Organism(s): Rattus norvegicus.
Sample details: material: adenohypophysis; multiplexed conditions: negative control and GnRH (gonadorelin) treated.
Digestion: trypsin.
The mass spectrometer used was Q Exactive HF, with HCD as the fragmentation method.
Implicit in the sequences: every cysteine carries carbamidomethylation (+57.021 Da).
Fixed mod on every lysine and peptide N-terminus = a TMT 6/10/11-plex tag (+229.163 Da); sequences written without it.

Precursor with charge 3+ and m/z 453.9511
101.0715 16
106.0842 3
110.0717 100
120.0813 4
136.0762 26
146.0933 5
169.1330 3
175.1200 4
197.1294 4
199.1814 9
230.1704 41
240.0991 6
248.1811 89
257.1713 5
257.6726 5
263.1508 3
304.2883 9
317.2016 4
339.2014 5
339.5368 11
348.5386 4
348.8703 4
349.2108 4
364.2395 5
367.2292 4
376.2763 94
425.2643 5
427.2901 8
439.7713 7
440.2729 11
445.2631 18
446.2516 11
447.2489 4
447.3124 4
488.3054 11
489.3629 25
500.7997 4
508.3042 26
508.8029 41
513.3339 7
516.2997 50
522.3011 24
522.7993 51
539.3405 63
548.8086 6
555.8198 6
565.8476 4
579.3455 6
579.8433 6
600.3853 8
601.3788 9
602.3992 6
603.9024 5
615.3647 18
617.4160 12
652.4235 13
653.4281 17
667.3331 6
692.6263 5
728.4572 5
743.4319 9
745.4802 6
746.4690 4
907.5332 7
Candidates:
- SQAVQQLK, very strong, 99%
Modified residues: only the fixed ones | Molecular formula: C54[13C]8H108N14[15N]2O17 | Error: +2.0 ppm | Measured neutral mass: 1358.831 Da
Matched peaks:
imm. Q	101.0715
tag ion	230.1704
b1	317.2016
y1	376.2763
b2	445.2631
a3	488.3054
y2	489.3629
b3	516.2997
y3-NH3	600.3853
b4	615.3647
y3	617.4160
y4-NH3	728.4572
b5	743.4319
y4	745.4802